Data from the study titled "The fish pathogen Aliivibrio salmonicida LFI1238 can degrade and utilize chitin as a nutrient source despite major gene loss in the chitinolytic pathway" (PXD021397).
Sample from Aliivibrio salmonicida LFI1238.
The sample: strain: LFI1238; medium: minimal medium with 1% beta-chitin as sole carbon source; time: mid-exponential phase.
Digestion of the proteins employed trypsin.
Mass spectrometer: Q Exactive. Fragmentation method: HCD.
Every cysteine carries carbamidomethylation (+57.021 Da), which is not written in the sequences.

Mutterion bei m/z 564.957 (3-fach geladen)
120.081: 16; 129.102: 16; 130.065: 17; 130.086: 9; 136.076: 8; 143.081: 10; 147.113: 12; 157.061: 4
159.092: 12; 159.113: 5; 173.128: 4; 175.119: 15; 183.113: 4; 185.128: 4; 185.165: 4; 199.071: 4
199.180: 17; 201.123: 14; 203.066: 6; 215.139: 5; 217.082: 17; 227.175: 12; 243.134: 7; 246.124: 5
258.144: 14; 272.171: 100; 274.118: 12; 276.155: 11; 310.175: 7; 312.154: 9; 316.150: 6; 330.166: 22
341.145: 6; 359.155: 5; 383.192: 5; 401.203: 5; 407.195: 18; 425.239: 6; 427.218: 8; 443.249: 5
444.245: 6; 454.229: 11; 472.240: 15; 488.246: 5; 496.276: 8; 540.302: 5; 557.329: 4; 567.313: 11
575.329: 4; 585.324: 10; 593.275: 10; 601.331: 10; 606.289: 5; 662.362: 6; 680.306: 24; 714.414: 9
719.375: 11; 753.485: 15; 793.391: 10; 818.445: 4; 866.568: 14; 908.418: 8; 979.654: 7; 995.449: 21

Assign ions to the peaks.
147.113 is y1+ +K | 276.155 is y2+ +E | 407.195 is y3+ +M | 593.275 is y4+ +W | 680.306 is y5+ +S | 793.391 is y6+ +L | 908.418 is y7+ +D | 995.449 is y8+ +S | 143.081 is b2+ +AA | 359.155 is b4+ +SE | 472.240 is b5+ +L | 585.324 is b6+ +L | 129.102 is y1-H2O+ | 130.086 is y1-NH3+ | 258.144 is y2-H2O+ | 341.145 is b4-H2O+ | 454.229 is b5-H2O+ | 567.313 is b6-H2O+ | 444.245 is a5+ | 557.329 is a6+ | 312.154 is internal SEL-H2O | 316.150 is internal ISD | 330.166 is internal SEL | 401.203 is internal ASEL | 443.249 is internal SELL | 159.092 is imm W

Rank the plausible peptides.
AASELLISDLSWMEK [high, 99%]
Probably mixed in: KVIILEGILLLTDPR (3+), giving 175.119 is y1+ | 272.171 is y2+ | 488.246 is y4+ | 601.331 is y5+ | 714.414 is y6+ | 753.485 is b7+ | 866.568 is b8+ | 979.654 is b9+